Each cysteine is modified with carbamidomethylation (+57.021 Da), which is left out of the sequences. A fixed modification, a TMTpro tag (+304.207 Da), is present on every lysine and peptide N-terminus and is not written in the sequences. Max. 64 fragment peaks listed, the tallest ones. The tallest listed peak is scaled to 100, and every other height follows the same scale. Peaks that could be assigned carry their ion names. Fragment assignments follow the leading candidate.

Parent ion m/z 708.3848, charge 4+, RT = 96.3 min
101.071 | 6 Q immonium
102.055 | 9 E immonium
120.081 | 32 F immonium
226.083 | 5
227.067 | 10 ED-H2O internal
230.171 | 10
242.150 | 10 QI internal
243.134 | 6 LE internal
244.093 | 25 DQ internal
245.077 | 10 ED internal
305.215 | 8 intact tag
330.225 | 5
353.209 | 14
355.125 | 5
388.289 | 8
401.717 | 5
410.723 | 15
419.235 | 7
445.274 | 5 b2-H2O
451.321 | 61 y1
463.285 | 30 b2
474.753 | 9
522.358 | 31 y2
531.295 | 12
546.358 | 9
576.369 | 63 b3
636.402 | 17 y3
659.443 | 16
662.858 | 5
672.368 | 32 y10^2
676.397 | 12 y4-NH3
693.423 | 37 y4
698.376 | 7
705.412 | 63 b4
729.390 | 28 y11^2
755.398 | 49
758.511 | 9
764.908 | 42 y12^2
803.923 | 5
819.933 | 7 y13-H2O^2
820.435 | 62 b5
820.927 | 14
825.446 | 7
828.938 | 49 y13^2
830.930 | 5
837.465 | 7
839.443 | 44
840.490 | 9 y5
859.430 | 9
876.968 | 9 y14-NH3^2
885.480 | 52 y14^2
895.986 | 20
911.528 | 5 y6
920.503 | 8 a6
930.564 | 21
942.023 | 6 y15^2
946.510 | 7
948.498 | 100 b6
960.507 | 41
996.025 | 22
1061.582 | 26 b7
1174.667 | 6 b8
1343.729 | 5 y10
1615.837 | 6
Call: GTLEDQIIQANPALEAFGNAK with a sodium ion in place of a proton (+21.982 Da); the site is not settled, 0.90
Measured neutral mass: 2829.510 Da

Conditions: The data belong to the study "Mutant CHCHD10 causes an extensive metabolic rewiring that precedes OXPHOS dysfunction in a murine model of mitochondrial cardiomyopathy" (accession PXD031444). The sample was obtained from Mus musculus. Heart tissue was minced, homogenized and lysed in 9 M urea, 50 mM Tris pH 8 with phosphatase and protease inhibitors. LC-MS/MS was run on an Orbitrap Fusion Lumos. Sample conditions: material: heart. The digest was prepared with trypsin. Acquisition details: instrument Orbitrap Fusion Lumos, fragmentation HCD.